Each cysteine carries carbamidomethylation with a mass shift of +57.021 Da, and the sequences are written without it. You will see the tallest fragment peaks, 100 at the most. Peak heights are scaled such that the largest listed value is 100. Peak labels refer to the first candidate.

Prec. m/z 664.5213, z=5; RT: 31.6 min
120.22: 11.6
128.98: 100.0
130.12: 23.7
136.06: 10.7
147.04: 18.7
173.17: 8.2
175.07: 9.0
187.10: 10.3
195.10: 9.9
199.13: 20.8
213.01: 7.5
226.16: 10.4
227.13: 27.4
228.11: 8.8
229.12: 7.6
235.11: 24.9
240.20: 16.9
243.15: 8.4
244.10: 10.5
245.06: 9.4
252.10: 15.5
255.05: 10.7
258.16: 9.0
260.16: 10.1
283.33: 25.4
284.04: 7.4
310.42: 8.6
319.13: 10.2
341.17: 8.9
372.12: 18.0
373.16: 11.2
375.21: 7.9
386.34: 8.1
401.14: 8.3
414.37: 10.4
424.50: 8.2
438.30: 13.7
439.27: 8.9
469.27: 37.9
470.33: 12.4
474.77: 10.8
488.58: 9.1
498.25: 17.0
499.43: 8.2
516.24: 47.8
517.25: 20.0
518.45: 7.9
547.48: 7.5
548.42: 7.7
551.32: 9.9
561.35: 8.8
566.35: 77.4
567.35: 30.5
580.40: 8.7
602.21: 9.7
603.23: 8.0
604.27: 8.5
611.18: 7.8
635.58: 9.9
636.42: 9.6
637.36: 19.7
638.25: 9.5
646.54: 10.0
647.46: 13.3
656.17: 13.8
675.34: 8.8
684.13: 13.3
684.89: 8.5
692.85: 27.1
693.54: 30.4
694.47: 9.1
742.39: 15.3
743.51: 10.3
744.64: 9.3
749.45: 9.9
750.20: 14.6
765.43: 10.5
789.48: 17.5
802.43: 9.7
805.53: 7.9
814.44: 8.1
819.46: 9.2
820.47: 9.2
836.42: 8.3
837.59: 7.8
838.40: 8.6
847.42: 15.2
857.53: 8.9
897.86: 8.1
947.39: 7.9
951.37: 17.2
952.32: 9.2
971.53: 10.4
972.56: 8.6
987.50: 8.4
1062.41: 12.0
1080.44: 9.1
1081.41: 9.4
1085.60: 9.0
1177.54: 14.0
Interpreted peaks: y1 +K 147.04 | y4 +PPQ 469.27 | y5 +P 566.35 | y6 +K 694.47 | y7 +Y 857.53 | y8 +N 971.53 | y14^2 814.44 | b3 +(ac)-TEK 401.14 | b4 +D 516.24 | b6 +PE 742.39 | b13^2 789.48 | y2-NH3 258.16 | y5-H2O 548.42 | b2-H2O 255.05 | b4-H2O 498.25 | y3 or b6^2 372.12 | immonium Y 136.06 | y4 iso1 470.33 | b4 iso1 517.25 | y5 iso1 567.35
Matches:
1. (ac)-TEKDPEPHLEEDDDELDGKLNYKPPPQK: near certain, 98%
Modifications: acetylation on the N-terminus | Error: +3.8 ppm | Intensity explained: 28% | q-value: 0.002 | Taxon: Sus scrofa | Neutral mass: 3317.570 Da

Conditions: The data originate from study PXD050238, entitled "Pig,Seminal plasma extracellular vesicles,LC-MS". Organism of origin: Sus scrofa domesticus. Recorded for this sample: strain: Yorkshire; material: seminal plasma extracellular vesicles; extract: ultracentrifugation-isolated vesicles, urea lysis, FASP trypsin digest. Proteins were digested with trypsin. These are HCD spectra acquired on Orbitrap Fusion. Fragments were measured at unit resolution, so match them within 0.5 m/z.